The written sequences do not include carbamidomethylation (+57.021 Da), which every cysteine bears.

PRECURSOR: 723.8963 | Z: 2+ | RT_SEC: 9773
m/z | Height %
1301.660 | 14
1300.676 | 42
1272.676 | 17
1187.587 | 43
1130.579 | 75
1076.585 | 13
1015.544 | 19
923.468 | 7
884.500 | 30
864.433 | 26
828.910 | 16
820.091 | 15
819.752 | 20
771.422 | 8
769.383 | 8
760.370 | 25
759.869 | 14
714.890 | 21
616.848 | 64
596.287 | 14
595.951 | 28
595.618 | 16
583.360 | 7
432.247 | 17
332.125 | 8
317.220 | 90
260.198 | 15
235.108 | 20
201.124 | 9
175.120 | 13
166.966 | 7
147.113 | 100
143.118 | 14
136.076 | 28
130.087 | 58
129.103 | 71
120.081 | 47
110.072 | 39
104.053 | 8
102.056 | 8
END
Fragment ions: 147.113 y1, 317.220 y3, 1130.579 b10, 129.103 y1-H2O, 616.848 y11 2+, 130.087 y1-NH3, 1187.587 b11, 1300.676 b12, 884.500 b8, 864.433 y8, 714.890 p-H2O 2+, 1015.544 b9, 1272.676 a12, 432.247 y4, 260.198 y2, 1076.585 y10, 104.053 immonium M, 771.422 b7, 583.360 b5
Candidate peptides:
1) VDRLVGMLMDGLK, 99%
Calculated mass: 1445.7734 Da
Precursor mass error: +3.2 ppm
Intensity explained: 66%
Backbone bonds with an ion: 9 of 12
Species: Mus musculus
Measured neutral mass: 1445.778 Da
Order not fixed by the main ion series: V1-D2, L4-V5, G6-M7

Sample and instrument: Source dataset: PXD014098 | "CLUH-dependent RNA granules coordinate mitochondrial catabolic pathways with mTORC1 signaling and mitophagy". The analysed material came from Mus musculus. The study asks how the mRNA-binding protein CLUH organises mitochondrial metabolism in liver cells in response to nutrients. Label-free proteomics compared primary hepatocytes from liver-specific Cluh knockout mice and wild-type littermates, under basal glucose-rich medium and after 2 h of HBSS starvation. The sample: material: primary hepatocytes; genotype: liver-specific Cluh knockout. Digestion of the proteins employed trypsin. MS instrument: Q Exactive | fragmentation: HCD.